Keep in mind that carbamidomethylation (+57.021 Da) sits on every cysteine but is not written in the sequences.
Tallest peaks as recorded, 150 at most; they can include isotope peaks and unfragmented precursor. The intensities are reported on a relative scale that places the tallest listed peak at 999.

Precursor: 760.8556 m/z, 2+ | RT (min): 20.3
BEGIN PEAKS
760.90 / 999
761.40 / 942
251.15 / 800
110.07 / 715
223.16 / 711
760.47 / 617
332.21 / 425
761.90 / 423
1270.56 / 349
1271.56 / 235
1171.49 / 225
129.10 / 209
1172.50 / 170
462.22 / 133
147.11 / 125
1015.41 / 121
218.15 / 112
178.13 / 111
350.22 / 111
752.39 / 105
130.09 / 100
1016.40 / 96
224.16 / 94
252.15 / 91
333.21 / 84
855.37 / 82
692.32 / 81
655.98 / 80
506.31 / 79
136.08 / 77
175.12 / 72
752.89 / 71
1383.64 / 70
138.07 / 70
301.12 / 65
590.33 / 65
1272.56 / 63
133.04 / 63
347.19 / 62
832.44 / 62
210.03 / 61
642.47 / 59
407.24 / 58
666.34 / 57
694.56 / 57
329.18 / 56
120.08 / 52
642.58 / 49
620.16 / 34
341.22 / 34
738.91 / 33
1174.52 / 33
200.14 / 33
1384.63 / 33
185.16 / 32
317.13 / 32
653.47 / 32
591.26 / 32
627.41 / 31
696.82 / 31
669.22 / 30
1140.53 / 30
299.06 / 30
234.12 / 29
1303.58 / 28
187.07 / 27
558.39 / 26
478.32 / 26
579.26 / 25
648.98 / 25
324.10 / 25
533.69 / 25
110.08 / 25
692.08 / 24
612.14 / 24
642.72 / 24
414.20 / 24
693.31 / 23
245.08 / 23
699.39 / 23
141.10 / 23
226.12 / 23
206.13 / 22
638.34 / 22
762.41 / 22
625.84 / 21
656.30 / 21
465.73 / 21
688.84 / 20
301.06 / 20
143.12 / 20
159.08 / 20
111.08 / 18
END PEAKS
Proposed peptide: HLVGVCYTEDEAK
Chance of being right: 0.99
Modifications: only the fixed ones; Molecular formula: C65H101N17O23S; Theoretical neutral mass: 1519.6977 Da; Share of listed intensity explained: 55%; Organism: Homo sapiens; Measured neutral mass: 1519.697 Da; Stretches of unproven order: none
Annotation:
147.11: y1 +K
218.15: y2 +A
347.19: y3 +E
462.22: y4 +D
591.26: y5 +E
692.32: y6 +T
855.37: y7 +Y
1015.41: y8 +C
1171.49: y10 +GV
1270.56: y11 +V
1383.64: y12 +L
251.15: b2 +HL
350.22: b3 +V
407.24: b4 +G
506.31: b5 +V
666.34: b6 +C
465.73: b8 2+ +YT
1174.52: b10 +ED
1303.58: b11 +E
129.10: y1-H2O
130.09: y1-NH3
200.14: y2-H2O
329.18: y3-H2O
332.21: b3-H2O
223.16: a2
478.32: a5
638.34: a6
245.08: ED internal
317.13: GVC internal
324.10: CY internal
110.07: imm(H)
133.04: imm(C(cam))
136.08: imm(Y)
111.08: imm(H) 13C
224.16: a2 13C
252.15: b2 13C
333.21: b3-H2O 13C
1016.40: y8 13C
1172.50: y10 13C
1271.56: y11 13C
1384.63: y12 13C

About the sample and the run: Source organism: Homo sapiens. Paclitaxel-arrested 293T cells lysed, anti-FLAG immunoprecipitation, SDS-PAGE, in-gel tryptic digestion; nano-LC C18 120 min gradient, Q Exactive HF-X DDA, ion trap CID MS/MS; Sequest HT/Proteome Discoverer and SAINT scoring. Experimental condition: strain: HEK293T; material: cells; treatment: paclitaxel (mitotic arrest); time: mitosis; medium: DMEM with 10% fetal bovine serum; extract: anti-FLAG immunoprecipitation, in-gel digest. Digest: trypsin. The method of fragmentation was HCD.